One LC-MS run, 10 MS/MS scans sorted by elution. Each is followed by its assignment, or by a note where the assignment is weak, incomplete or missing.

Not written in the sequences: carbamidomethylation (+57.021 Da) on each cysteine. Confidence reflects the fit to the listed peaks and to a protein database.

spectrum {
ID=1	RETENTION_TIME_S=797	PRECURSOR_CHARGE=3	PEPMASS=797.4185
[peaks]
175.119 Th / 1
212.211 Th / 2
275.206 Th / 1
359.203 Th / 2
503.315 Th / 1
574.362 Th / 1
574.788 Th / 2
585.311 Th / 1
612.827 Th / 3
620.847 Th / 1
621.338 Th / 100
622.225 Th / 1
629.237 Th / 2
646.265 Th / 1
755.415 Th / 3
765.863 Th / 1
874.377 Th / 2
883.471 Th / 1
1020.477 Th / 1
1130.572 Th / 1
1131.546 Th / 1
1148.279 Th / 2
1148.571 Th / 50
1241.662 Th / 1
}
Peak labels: none made
What it could be: no confident match
Precursor neutral mass: 2389.234 Da

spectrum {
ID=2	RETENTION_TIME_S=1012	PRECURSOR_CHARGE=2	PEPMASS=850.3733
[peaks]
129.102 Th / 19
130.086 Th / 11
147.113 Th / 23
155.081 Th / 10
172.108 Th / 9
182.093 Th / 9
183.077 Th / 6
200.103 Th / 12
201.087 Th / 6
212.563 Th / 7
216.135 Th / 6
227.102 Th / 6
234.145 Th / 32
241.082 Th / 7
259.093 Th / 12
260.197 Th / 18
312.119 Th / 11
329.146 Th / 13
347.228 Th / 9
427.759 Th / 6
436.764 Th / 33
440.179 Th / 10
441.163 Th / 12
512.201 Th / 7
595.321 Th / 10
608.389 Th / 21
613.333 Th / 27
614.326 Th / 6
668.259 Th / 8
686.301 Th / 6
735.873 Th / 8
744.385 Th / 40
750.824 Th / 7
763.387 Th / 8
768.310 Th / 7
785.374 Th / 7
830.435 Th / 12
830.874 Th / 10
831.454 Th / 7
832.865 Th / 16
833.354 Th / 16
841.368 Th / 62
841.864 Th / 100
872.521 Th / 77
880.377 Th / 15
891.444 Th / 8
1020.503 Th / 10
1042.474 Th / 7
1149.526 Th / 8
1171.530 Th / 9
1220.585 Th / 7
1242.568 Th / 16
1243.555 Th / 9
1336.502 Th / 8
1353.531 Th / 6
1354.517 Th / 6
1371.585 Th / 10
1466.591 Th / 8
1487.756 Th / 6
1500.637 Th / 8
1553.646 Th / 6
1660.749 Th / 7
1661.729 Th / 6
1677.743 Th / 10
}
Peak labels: y1 147.113, y2 234.145, y3 347.228, y7 763.387, y8 891.444, y9 1020.503, y10 1149.526, y11 1220.585, y12 1371.585, y12++ 686.301, y13 1500.637, y13++ 750.824, b2 200.103, b3 329.146, b12 1353.531, b13 1466.591, b14 1553.646, y1-H2O 129.102, y1-NH3 130.086, y2-H2O 216.135, b2-H2O 182.093, b2-NH3 183.077, b3-NH3 312.119, b12-NH3 1336.502, a2 172.108, precursor-H2O++ 841.368, precursor-NH3++ 841.864, int AE 201.087, int EE-H2O 241.082, int EE 259.093
What it could be:
- QAEEAEEQSNTNLSK + a sodium ion in place of a proton (+21.982 Da) (site open) - fairly high
Precursor neutral mass: 1698.732 Da

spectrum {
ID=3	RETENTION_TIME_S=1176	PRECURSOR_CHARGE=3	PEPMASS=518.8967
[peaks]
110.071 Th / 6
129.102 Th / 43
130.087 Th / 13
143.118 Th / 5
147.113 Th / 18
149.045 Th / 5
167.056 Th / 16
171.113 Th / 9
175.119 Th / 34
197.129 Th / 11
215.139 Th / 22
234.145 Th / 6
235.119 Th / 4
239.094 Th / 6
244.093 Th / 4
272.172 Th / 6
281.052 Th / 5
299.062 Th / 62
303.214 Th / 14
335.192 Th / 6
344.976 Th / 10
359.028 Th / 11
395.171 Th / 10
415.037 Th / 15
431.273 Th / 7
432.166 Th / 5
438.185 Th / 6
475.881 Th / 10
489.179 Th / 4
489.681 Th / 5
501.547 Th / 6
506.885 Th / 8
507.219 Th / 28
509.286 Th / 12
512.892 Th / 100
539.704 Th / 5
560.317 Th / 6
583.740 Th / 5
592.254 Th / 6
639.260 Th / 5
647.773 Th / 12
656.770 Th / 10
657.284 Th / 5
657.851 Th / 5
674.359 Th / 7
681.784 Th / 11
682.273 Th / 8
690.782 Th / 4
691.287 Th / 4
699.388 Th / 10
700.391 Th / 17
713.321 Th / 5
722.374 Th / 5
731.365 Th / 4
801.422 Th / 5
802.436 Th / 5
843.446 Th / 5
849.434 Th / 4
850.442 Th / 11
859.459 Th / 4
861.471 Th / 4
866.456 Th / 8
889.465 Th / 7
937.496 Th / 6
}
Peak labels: y1 175.119, y2 303.214, y3 431.273, y4 560.317, y5 674.359, y9++ 592.254, y10++ 656.770, y11++ 713.321, y11+++ 475.881, b11++ 690.782, y9-NH3++ 583.740, y10-H2O++ 647.773, b11-H2O++ 681.784, b11-NH3++ 682.273, a2 215.139, precursor-H2O+++ 512.892, b11++ isotope 691.287
What it could be:
- ELENEVENEQKR and a potassium ion in place of a proton (+37.956 Da), position not fixed by the fragments - fairly high
Precursor neutral mass: 1553.668 Da

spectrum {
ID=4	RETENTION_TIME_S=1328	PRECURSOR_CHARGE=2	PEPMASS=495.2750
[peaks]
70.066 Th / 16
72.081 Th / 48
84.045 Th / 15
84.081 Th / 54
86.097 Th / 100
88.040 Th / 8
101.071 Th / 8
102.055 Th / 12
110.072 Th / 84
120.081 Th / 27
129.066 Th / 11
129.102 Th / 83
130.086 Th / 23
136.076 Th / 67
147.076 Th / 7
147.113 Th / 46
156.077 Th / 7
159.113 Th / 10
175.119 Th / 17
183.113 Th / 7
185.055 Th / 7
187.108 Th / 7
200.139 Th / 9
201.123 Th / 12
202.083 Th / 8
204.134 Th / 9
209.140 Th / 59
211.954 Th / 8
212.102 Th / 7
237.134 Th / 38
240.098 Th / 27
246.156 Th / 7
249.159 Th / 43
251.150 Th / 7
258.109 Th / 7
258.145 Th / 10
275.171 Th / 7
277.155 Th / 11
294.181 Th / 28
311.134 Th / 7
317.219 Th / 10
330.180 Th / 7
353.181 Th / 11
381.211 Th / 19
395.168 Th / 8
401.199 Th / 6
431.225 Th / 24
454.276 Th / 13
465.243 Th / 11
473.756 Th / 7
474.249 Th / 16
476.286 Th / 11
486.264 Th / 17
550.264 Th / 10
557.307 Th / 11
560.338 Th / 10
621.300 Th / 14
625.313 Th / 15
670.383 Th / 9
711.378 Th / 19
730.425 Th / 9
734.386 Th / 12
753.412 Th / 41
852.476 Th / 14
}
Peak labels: y1 147.113, y7 753.412, y8 852.476, b2 237.134, y1-H2O 129.102, y1-NH3 130.086, a2 209.140, precursor-H2O++ 486.264, imm V 72.081, imm K-NH3 84.081, imm L/I 86.097, imm H 110.072
What it could be:
- HVLATLGEK plus a sodium ion in place of a proton (+21.982 Da), site not determined - very low
Precursor neutral mass: 988.535 Da

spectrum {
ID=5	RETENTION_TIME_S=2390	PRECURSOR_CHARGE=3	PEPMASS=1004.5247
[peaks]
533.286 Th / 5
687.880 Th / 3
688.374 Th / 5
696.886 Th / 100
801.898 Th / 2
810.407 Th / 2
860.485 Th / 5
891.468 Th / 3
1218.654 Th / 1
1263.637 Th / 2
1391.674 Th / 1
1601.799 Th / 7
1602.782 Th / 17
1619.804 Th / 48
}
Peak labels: none made
What it could be: no reliable match
Precursor neutral mass: 3010.552 Da

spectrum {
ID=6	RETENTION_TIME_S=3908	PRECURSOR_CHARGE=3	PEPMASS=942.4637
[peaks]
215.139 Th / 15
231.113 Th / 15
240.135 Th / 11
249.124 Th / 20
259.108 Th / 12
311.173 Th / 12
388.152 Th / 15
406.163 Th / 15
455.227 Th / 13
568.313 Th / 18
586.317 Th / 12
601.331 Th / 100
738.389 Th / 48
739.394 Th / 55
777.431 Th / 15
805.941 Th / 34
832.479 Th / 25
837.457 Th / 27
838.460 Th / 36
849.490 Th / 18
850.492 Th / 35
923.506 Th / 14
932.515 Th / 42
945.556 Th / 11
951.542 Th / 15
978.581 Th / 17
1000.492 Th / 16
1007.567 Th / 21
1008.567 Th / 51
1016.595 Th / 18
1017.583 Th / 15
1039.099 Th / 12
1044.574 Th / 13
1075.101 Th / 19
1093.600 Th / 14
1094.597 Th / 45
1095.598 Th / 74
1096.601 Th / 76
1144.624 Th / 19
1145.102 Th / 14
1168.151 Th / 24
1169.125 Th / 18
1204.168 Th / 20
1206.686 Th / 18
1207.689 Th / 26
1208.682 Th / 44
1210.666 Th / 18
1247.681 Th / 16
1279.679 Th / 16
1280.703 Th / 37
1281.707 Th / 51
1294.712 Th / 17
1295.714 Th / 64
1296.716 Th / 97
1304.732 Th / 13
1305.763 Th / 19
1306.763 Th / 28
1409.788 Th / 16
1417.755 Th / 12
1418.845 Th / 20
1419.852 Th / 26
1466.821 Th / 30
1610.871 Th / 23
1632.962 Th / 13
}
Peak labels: y7 832.479, y8 945.556, y9 1016.595, y16++ 923.506, y18++ 1044.574, y20++ 1145.102, b3 406.163, b2-H2O 259.108, b3-H2O 388.152, a2 249.124
What it could be:
- EFEMSNLQ[Deamidated]SKIEDEQALGMQLQKK - low
- EFEMSN[Deamidated]LQSKIEDEQALGMQLQKK - very low
- EFEMSNLQSKIEDEQALGMQLQKK selected as M+1 - very low
- EFEMSNLQSKIEDEQ[Deamidated]ALGMQLQKK - very low
Precursor neutral mass: 2824.369 Da

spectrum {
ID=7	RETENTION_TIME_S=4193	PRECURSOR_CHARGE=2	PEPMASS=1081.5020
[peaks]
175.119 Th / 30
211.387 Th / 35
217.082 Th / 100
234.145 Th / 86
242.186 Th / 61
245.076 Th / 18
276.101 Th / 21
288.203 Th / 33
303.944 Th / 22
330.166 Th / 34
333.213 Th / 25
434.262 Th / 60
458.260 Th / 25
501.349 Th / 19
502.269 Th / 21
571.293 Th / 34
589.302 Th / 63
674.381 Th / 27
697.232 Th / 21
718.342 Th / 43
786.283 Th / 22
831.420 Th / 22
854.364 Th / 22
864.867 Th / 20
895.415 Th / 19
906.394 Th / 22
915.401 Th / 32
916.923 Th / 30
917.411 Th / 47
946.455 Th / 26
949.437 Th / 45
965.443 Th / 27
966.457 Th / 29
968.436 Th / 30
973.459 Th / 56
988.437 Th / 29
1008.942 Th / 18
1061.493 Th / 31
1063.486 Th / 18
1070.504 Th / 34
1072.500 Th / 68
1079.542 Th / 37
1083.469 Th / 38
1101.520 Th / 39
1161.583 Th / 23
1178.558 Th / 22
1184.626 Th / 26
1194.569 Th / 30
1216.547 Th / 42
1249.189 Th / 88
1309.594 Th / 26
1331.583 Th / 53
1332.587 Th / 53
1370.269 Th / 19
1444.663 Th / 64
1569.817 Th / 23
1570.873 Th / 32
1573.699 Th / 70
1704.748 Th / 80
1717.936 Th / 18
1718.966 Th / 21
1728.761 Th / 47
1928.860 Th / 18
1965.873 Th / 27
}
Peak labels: y2 234.145, y3 333.213, y4 434.262, y8 895.415, y9 966.457, y10 1079.542, y11 1216.547, y12 1331.583, y13 1444.663, y14 1573.699, y15 1704.748, y16++ 916.923, y17++ 973.459, b2 217.082, b3 330.166, b4 458.260, b5 589.302, b6 718.342, b7 831.420, b8 946.455, b9 1083.469, b15 1728.761, b15++ 864.867, b16++ 915.401, b17 1928.860, y9-NH3 949.437, b5-H2O 571.293, b16-H2O++ 906.394, precursor-H2O++ 1072.500, int LK 242.186, int ELKM 502.269, y12 isotope 1332.587
What it could be:
- SELKMEIDDLASNMETVSK with a sodium ion in place of a proton (+21.982 Da) (unlocalised) - fairly high
Precursor neutral mass: 2160.989 Da

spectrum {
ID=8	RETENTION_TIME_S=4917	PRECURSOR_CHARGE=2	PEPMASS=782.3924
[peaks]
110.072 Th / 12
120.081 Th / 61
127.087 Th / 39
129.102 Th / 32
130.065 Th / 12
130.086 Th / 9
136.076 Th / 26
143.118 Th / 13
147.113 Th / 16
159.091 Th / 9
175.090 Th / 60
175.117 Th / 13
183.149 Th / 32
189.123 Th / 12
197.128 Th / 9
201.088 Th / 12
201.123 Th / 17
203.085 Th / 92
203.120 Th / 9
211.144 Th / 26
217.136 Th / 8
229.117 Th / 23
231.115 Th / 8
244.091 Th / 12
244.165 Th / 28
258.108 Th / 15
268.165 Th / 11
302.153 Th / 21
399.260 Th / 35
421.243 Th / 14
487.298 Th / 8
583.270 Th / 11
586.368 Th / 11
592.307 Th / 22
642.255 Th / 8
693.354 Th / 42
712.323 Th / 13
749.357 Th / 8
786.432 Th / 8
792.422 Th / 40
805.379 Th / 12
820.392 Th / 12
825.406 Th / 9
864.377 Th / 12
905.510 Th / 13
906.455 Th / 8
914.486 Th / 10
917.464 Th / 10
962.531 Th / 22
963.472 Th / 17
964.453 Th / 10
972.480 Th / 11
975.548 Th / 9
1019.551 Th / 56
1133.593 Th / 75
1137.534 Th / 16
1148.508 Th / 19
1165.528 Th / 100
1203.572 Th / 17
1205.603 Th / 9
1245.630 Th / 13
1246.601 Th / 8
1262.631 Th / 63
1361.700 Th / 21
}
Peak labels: none made
What it could be: unidentified
Precursor neutral mass: 1562.770 Da

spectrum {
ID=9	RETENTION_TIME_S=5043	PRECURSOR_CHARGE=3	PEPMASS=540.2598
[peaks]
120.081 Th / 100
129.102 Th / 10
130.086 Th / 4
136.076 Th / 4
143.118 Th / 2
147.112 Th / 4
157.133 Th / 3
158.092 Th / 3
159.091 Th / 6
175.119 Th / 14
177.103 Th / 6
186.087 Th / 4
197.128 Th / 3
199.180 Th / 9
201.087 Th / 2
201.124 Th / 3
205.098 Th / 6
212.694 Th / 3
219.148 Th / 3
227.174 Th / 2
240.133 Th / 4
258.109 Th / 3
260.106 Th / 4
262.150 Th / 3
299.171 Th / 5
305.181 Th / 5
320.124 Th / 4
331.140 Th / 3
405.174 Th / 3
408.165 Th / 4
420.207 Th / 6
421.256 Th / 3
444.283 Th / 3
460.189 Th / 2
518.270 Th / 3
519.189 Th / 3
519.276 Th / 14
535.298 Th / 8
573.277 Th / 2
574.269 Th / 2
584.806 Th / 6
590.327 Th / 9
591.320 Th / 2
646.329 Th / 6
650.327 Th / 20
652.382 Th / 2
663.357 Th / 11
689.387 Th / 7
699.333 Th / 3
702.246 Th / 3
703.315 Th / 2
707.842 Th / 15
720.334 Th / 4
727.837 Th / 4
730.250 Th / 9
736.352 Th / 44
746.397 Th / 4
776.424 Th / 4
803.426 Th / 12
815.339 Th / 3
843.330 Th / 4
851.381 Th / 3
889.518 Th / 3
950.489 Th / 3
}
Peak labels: y1 175.119, y3 421.256, y4 535.298, y5 663.357, y7 889.518, y9++ 584.806, y10++ 650.327, y11++ 707.842, y12++ 736.352, b2 205.098, b3 320.124, b6 730.250, b7 843.330, y1-NH3 158.092, y4-NH3 518.270, y5-NH3 646.329, y11-NH3++ 699.333, y12-NH3++ 727.837, a2 177.103, a7 815.339, int II-CO 199.180, int II 227.174, int MQ 260.106, imm F 120.081
What it could be:
- FGDMQEIIQNFVR + a sodium ion in place of a proton (+21.982 Da) (site open) - fairly high
Precursor neutral mass: 1617.758 Da

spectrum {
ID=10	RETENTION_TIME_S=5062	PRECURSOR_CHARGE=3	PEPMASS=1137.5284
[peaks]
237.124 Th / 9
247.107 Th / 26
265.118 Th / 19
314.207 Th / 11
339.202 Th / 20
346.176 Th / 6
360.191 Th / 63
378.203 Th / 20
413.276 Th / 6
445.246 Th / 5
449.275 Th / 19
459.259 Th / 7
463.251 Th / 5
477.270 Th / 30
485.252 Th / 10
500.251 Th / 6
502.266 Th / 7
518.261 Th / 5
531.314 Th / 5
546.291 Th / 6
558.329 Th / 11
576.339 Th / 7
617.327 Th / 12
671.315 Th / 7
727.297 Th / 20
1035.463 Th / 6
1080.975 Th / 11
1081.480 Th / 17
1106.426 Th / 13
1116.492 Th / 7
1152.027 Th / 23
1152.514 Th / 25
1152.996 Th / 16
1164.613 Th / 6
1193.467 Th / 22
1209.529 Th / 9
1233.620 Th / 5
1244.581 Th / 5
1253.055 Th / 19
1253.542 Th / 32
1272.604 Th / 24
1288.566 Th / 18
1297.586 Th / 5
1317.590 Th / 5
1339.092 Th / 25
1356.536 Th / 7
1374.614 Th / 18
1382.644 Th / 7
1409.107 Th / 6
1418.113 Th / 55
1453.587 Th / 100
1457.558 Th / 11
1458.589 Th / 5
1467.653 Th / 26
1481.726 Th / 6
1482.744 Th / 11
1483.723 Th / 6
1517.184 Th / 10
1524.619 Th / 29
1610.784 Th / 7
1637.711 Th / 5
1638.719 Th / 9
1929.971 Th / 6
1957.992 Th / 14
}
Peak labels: none made
What it could be: unassigned
Precursor neutral mass: 3409.563 Da

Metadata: The origin of the sample is Mus musculus. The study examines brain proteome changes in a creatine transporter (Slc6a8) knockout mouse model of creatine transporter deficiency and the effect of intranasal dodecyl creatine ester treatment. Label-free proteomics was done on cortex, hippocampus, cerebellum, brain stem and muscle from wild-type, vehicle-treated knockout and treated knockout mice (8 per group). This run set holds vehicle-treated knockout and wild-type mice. Enzyme used for proteolysis: trypsin. Setup: Q Exactive HF, HCD.